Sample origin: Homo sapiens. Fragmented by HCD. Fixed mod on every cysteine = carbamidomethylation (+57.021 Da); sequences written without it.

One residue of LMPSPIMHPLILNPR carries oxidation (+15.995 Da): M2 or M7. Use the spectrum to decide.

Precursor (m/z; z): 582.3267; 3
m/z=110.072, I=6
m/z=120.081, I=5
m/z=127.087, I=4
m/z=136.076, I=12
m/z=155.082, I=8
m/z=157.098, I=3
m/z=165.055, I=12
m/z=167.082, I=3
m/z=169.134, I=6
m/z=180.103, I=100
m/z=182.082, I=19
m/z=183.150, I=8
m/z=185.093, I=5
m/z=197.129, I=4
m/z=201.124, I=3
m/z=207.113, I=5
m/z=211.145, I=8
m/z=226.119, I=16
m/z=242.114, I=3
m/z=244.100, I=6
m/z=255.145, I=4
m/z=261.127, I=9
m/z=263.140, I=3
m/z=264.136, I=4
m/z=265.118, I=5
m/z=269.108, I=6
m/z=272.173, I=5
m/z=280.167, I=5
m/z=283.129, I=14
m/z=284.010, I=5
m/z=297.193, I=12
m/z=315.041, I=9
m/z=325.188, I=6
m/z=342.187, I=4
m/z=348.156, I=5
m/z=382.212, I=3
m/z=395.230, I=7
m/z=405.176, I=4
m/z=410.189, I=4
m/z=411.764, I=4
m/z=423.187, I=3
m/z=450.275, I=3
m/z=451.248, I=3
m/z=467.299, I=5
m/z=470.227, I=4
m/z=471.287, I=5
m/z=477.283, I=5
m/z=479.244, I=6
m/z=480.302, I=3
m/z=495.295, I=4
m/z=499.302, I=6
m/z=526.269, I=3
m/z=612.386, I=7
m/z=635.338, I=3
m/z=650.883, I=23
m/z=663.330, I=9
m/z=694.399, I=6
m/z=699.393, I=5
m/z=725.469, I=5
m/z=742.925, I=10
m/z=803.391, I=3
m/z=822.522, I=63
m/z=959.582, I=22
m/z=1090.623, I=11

LM(+15.99)PSPIMHPLILNPR, modified at M2. Localization to M2 is in line with y11 2+ at 650.883, y13 2+ at 742.925 and y9 at 1090.623; localization to M7 is not.

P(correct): 99%
Explained peaks: y2 (272.173) | y4 (499.302) | y5 (612.386) | y6 (725.469) | y7 (822.522) | y7 2+ (411.764) | y8 (959.582) | y9 (1090.623) | y11 2+ (650.883) | y12 2+ (694.399) | y13 2+ (742.925) | b2 (261.127) | y2-NH3 (255.145) | b2-CH4SO (197.129) | int. LNP (325.188) | int. PIM (342.187) | int. PSPI (395.230) | int. PIMH (479.244) | int. PSPIM (526.269) | int. PSPIMH (663.330) | imm H (110.072)